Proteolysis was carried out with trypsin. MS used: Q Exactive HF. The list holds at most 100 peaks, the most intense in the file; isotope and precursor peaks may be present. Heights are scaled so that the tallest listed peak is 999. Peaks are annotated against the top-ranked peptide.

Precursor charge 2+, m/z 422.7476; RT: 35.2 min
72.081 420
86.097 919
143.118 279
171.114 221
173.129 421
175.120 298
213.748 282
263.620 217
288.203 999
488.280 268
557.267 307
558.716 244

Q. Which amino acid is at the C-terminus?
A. Arginine (R)

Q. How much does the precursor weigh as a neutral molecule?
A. Subtract 1.00728 from the m/z and multiply the result by 2: 843.481 Da.

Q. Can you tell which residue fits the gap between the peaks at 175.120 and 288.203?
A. The residue matching the gap of 113.083 is leucine or isoleucine (L/I), residue mass 113.084.

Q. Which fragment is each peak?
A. y1 = 175.120; y2 = 288.203; y4 = 488.280; b2 = 171.114; a2 = 143.118; immonium V = 72.081; immonium L/I = 86.097

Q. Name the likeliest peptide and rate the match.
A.
#1 VASVAELR 98%

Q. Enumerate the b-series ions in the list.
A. b2.